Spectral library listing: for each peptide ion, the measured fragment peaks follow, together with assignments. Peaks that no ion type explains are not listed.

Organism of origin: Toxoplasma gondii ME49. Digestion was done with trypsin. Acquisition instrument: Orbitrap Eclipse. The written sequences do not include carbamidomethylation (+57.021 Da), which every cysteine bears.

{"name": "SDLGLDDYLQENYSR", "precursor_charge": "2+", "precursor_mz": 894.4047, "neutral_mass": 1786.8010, "moz": [136.075, 175.119, 203.067, 262.151, 373.172, 539.260, 668.304, 796.357, 909.442, 1072.511, 1187.528, 1285.529, 1286.532, 1302.556, 1415.640, 1472.658], "y": [265, 287, 131, 116, 152, 359, 246, 392, 465, 479, 286, 133, 147, 999, 202, 291], "annotation": ["Imm-Y", "y1", "b2", "y2", "b4", "y4", "y5", "y6", "y7", "y8", "y9", "y10-NH3", "y10-NH3 iso1", "y10", "y11", "y12"]}
Confidence in the match: secure, 99%

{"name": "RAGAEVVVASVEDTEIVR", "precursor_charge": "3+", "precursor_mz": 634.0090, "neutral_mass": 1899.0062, "moz": [159.112, 175.119, 187.108, 217.082, 274.189, 342.197, 387.270, 391.730, 485.250, 584.317, 617.362, 655.389, 683.386, 732.392, 782.454, 843.420, 853.487, 861.433, 922.514, 923.500, 940.524, 960.494, 1047.534, 1100.569, 1118.568, 1119.570], "y": [531, 154, 165, 61, 71, 163, 75, 163, 181, 554, 219, 194, 999, 330, 292, 132, 150, 799, 363, 136, 90, 204, 464, 91, 316, 333], "annotation": ["internal-SV-CO", "y1", "internal-SV", "internal-DT", "y2", "b7++", "y3", "b8++", "b5", "b6", "y5", "a7", "b7", "y6", "b8", "y7-H2O", "b9", "y7", "b10-H2O", "b10-NH3", "b10", "y8", "y9", "y10-H2O", "y10", "y10 iso1"]}
Confidence in the match: secure, 99%

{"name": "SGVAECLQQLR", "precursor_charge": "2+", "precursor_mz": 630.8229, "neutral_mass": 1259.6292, "moz": [145.061, 171.113, 173.092, 175.119, 201.087, 216.134, 244.129, 288.203, 315.167, 361.117, 402.182, 409.222, 416.263, 444.209, 527.295, 544.322, 621.820, 657.406, 800.411, 817.436, 928.468, 929.452, 946.479, 999.504, 1000.486, 1017.515, 1116.580], "y": [34, 30, 37, 120, 73, 25, 365, 110, 81, 61, 28, 63, 168, 40, 45, 298, 29, 271, 43, 742, 75, 40, 768, 34, 38, 999, 27], "annotation": ["b2", "internal-VA", "internal-AE-CO", "y1", "internal-AE", "a3", "b3", "y2", "b4", "internal-AEC", "internal-CLQ", "y6++", "y3", "b5", "y4-NH3", "y4", "prec-H2O++", "y5", "y6-NH3", "y6", "y7-H2O", "y7-NH3", "y7", "y8-H2O", "y8-NH3", "y8", "y9"]}
Confidence in the match: secure, 99%

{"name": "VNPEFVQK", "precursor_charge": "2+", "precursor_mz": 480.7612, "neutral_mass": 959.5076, "moz": [84.044, 84.080, 101.070, 129.102, 130.086, 147.113, 186.123, 197.092, 199.107, 214.118, 227.102, 228.134, 257.161, 258.145, 275.171, 374.169, 374.208, 375.203, 473.240, 521.309, 601.295, 632.341, 650.351, 747.404, 861.449], "y": [65, 109, 75, 301, 68, 145, 123, 308, 92, 286, 292, 57, 103, 180, 169, 294, 274, 52, 196, 287, 106, 75, 196, 999, 53], "annotation": ["Imm-E-H2O", "Imm-K-NH3", "Imm-Q", "y1-H2O", "y1-NH3", "y1", "a2", "b2-NH3", "internal-PE-CO", "b2", "internal-PE", "internal-VQ", "y2-H2O", "y2-NH3", "y2", "internal-PEF", "y6++", "internal-FVQ", "internal-PEFV", "y4", "internal-PEFVQ", "y5-H2O", "y5", "y6", "y7"]}
Confidence in the match: secure, 99%

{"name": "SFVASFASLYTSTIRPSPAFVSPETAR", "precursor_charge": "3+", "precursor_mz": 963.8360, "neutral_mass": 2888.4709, "moz": [120.080, 136.075, 175.119, 207.112, 235.107, 334.176, 405.212, 621.305, 707.877, 764.423, 858.458, 908.983, 990.511, 1047.054, 1074.549, 1090.571, 1126.087, 1199.622, 1200.125, 1234.635, 1243.138, 1258.642, 1270.154, 1278.656, 1328.186, 1328.693], "y": [157, 79, 124, 427, 595, 325, 89, 79, 76, 78, 183, 350, 757, 317, 93, 999, 913, 506, 844, 130, 762, 258, 140, 766, 175, 374], "annotation": ["Imm-F", "Imm-Y", "y1", "a2", "b2", "b3", "b4", "b6-H2O", "y13++", "y14++", "y16++", "y17++", "y18++", "y19++", "y10", "y20++", "y21++", "y22++", "y22++ iso1", "y23-NH3++", "y23++", "y12", "y24-NH3++", "y24++", "y25++", "y25++ iso1"]}
Confidence in the match: secure, 99%

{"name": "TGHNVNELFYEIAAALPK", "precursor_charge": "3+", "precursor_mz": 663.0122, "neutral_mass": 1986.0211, "moz": [120.080, 129.102, 136.075, 147.113, 244.166, 256.166, 283.144, 293.113, 311.139, 327.204, 357.254, 376.670, 499.323, 509.248, 570.356, 683.448, 752.333, 812.489, 865.416, 943.494, 975.549, 1012.491, 1122.608], "y": [999, 236, 717, 146, 522, 124, 370, 186, 163, 116, 108, 131, 153, 166, 354, 308, 512, 391, 468, 286, 258, 367, 156], "annotation": ["Imm-F", "y1-H2O", "Imm-Y", "y1", "y2", "internal-IAA", "internal-FY-CO", "internal-YE", "internal-FY", "internal-IAAA", "y3", "b7++", "y5", "b5", "y6", "y7", "b7", "y8", "b8", "y17++", "y9", "b9", "y10"]}
Confidence in the match: secure, 99%